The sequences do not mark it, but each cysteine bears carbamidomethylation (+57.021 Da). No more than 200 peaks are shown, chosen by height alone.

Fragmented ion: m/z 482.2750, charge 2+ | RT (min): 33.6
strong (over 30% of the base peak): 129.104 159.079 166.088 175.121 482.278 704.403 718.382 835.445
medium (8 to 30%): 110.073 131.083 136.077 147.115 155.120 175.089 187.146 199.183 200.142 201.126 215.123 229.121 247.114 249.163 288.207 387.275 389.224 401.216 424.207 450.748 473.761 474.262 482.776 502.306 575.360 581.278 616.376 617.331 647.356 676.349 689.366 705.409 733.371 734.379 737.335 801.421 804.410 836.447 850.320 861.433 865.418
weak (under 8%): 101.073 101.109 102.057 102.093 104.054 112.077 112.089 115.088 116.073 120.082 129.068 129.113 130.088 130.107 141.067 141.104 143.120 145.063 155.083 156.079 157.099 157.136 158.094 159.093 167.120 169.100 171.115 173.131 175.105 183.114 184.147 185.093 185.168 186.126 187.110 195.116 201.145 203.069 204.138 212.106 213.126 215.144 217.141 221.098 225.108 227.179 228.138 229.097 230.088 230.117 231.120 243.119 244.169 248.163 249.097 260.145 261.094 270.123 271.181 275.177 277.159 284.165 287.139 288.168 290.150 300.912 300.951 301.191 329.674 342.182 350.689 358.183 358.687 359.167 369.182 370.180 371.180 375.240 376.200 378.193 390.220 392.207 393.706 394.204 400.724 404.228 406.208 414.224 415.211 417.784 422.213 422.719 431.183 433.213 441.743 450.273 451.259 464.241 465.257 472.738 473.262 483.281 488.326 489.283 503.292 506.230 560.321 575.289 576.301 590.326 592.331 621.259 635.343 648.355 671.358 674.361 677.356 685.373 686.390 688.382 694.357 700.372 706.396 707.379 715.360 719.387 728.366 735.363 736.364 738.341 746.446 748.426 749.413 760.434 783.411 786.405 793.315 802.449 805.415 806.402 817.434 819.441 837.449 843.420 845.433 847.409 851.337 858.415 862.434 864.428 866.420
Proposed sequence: KMESLSIR (prob. 99%)
Chemical formula: C40H74N12O13S | Calculated mass: 962.5219 Da | Mass error: +14.0 ppm | Matched intensity: 29% | Bonds covered: 7 of 7 | Order not shown by the fragments: none
Annotation: 101.109 a1, 102.057 E immonium, 104.054 M immonium, 112.089 R-NH3 immonium, 158.094 y1-NH3, 175.121 y1, 243.119 b2-NH3, 260.145 b2, 271.181 y2-NH3, 288.207 y2, 371.180 b3-H2O, 375.240 y3, 473.761 precursor-NH3²⁺, 474.262 precursor-NH3²⁺ 13C, 482.278 precursor²⁺, 482.776 precursor²⁺ 13C, 483.281 precursor²⁺ 13C2, 488.326 y4, 575.360 y5, 676.349 b6, 686.390 y6-H2O, 704.403 y6, 705.409 y6 13C, 817.434 y7-H2O, 835.445 y7, 836.447 y7 13C, 837.449 y7 13C2
Probably co-isolated: YIEAISNR (2+, m/z 483.27): 277.159 b2, 376.200 y3, 489.283 y4, 560.321 y5, 590.326 b5, 677.356 b6, 689.366 y6, 802.449 y7

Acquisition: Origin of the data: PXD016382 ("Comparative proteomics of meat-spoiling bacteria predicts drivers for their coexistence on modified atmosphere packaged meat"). Experimental condition: material: bacterial cells; medium: meat simulation medium; time: exponential growth phase. Peptides were generated by digestion with trypsin. Instrument: Q Exactive HF-X; fragmentation: HCD.